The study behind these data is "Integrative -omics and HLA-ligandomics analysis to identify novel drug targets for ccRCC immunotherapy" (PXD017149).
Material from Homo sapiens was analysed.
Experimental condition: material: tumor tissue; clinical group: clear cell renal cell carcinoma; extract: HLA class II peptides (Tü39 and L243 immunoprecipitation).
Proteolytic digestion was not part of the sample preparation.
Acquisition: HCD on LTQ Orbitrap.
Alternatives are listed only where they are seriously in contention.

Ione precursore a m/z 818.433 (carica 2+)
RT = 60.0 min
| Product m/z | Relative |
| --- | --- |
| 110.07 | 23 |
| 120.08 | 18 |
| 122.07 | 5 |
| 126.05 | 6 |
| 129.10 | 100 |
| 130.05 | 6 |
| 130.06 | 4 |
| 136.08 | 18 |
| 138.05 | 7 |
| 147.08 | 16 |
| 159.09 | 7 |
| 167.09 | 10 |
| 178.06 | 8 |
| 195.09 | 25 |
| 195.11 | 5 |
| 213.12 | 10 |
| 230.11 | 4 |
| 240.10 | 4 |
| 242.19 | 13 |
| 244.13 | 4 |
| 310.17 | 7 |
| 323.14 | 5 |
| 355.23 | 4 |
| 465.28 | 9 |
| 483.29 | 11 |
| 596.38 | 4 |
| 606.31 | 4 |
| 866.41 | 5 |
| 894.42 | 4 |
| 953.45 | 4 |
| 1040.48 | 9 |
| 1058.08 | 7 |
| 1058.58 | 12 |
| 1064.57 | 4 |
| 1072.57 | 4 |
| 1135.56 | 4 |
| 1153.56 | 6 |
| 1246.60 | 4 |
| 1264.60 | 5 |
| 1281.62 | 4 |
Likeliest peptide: [Acetyl]-ALKQISSNKCFGGLQ
Match confidence: 0.90
PTMs: acetylation on the N-terminus
Formula: C71H118N20O22S
Theoretical neutral mass: 1634.8450 Da
Share of listed intensity explained: 26%
Cleavages seen: 6 of 14
Protein match: S-formylglutathione hydrolase (ESD, P10768)
Protein positions: 2-16
Organism: Homo sapiens
Measured neutral mass: 1634.851 Da
Stretches of unproven order: A1-K3, N8-L14
Identified fragments:
  147.08 y1
  866.41 y8
  953.45 y9
  1040.48 y10
  1153.56 y11
  1281.62 y12
  355.23 b3
  483.29 b4
  596.38 b5
  130.05 y1-NH3
  1135.56 y11-H2O
  1264.60 y12-NH3
  465.28 b4-H2O
  120.08 immonium F